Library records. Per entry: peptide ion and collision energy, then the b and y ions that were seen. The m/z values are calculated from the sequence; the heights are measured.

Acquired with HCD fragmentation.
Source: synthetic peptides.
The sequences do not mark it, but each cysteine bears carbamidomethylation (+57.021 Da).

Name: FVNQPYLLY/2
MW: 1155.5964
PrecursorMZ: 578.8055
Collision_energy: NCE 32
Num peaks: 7
182.081 999 y1
295.165 350 y2
361.187 240 b3
489.246 264 b4
586.298 125 b5
749.362 190 b6
862.446 246 b7

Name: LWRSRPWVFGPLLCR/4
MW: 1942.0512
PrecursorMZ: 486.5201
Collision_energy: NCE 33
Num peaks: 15
175.119 90 y1
224.620 15 y3^2
329.689 38 y5^2
335.150 131 y2
448.234 378 y3
491.772 26 b7^2
541.306 88 b8^2
561.318 163 y4
614.841 76 b9^2
643.351 999 b10^2
658.370 31 y5
691.878 29 b11^2
715.392 26 y6
748.420 89 b12^2
804.962 11 b13^2

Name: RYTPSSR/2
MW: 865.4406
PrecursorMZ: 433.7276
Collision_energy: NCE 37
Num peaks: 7
175.119 999 y1
421.219 460 b3
446.236 422 y4
547.283 319 y5
605.304 103 b5
692.336 166 b6
710.347 476 y6

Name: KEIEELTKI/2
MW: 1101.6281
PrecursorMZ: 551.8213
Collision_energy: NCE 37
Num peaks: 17
132.102 179 y1
258.145 303 b2
260.197 999 y2
361.245 439 y3
371.229 340 b3
422.227 21 b7^2
474.329 182 y4
486.274 58 b8^2
500.271 179 b4
603.371 178 y5
629.314 446 b5
732.414 319 y6
742.398 442 b6
843.446 370 b7
845.498 350 y7
971.541 52 b8
974.540 264 y8

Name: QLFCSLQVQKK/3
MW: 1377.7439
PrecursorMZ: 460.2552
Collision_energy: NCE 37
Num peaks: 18
147.113 573 y1
242.150 451 b2
251.671 52 y4^2
275.208 999 y2
315.700 57 y5^2
372.242 65 y6^2
389.218 217 b3
403.266 555 y3
415.758 192 y7^2
495.774 412 y8^2
502.335 912 y4
549.249 34 b4
569.308 82 y9^2
630.393 533 y5
636.281 52 b5
743.477 313 y6
830.509 486 y7
990.540 126 y8